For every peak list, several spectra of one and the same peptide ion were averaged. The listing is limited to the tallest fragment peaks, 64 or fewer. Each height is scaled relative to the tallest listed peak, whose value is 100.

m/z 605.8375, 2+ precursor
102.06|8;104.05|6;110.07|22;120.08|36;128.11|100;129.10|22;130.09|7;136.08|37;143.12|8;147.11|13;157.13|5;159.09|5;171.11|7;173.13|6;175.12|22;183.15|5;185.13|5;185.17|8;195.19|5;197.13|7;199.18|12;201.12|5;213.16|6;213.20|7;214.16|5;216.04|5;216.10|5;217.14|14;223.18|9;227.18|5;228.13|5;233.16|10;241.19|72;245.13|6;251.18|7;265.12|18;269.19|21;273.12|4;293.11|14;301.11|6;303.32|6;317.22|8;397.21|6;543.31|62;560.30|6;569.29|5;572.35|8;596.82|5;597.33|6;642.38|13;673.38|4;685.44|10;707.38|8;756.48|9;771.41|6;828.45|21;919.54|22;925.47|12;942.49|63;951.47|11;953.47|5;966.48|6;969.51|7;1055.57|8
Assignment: (+42.01)-IINGEVPEGLK
How sure: very high
Not ruled out: none
Molecular formula: C54H91N13O18 | Theoretical neutral mass: 1209.6605 Da | Matched intensity: 57% | Bonds covered: 9 of 10 | Residues the ladder does not order: P7-E8
Annotation: 102.06 = immonium E; 128.11 = a1; 129.10 = y1-H2O; 130.09 = y1-NH3; 143.12 = int GL-CO; 147.11 = y1; 171.11 = int GL; 197.13 = int VP; 228.13 = int IN; 241.19 = a2; 251.18 = b2-H2O; 269.19 = b2; 301.11 = int NGE; 317.22 = y3; 397.21 = int PEGL; 543.31 = y5; 569.29 = b5; 596.82 = precursor-H2O 2+; 597.33 = precursor-NH3 2+; 642.38 = y6; 771.41 = y7; 828.45 = y8; 925.47 = y9-NH3; 942.49 = y9; 951.47 = b9; 1055.57 = y10

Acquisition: organism=Escherichia coli. For these spectra the fragmentation method was HCD.